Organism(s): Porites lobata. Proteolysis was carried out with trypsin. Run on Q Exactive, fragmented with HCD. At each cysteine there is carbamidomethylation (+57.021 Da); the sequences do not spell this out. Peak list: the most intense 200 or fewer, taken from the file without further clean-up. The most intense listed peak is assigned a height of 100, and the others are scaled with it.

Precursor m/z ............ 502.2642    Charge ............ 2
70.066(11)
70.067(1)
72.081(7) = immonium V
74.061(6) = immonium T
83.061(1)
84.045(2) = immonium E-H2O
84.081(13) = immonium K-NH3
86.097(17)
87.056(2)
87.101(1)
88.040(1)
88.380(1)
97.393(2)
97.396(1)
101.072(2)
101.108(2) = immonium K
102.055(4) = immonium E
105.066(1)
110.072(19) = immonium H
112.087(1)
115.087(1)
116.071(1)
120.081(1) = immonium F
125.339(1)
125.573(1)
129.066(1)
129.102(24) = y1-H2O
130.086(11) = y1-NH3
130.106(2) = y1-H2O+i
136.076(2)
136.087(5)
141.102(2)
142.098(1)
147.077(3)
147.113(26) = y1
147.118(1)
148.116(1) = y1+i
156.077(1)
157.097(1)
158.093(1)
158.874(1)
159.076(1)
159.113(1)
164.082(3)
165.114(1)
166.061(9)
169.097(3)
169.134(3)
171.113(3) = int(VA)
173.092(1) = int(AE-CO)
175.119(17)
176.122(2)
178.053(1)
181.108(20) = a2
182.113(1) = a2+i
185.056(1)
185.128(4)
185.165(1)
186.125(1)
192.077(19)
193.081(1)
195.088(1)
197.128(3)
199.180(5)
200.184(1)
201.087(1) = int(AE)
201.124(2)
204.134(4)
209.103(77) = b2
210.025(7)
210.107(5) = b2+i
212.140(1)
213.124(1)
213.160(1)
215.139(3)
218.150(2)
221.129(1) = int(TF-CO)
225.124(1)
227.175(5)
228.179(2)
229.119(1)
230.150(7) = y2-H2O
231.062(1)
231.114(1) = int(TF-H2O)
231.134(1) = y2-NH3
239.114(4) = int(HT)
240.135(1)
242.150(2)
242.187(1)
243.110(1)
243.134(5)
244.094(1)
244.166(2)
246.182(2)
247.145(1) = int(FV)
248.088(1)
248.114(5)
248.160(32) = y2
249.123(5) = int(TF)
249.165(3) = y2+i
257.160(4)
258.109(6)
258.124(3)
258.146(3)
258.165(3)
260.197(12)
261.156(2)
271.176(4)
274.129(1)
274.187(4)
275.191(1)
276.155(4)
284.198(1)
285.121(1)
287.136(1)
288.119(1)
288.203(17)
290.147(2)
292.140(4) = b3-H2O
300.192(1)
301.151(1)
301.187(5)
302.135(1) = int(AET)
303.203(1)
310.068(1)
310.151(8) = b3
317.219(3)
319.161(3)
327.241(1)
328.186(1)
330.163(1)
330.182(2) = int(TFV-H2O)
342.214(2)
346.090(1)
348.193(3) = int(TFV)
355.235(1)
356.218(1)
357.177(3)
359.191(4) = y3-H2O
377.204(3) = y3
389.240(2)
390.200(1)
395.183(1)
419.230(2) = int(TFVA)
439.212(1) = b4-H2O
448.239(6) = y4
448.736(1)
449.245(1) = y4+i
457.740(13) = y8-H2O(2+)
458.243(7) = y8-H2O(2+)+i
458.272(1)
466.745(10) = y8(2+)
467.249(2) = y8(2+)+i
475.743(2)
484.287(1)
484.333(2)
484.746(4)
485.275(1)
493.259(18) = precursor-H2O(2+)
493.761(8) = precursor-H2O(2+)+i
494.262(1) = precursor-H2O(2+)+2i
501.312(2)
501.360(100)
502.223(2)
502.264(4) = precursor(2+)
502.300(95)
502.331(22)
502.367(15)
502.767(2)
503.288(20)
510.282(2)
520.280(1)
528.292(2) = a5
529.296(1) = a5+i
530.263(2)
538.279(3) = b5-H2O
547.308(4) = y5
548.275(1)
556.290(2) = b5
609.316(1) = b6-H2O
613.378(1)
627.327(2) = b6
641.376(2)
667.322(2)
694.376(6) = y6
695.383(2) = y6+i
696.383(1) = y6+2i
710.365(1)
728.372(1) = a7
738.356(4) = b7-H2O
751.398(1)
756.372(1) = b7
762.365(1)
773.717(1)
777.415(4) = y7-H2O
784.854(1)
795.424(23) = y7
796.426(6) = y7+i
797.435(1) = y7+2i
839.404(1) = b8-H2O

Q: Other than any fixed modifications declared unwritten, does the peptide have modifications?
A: No modifications to list.

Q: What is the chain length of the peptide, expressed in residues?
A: Its length is 9 residues.

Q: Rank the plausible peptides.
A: AHTFVAETK (prob. 99%)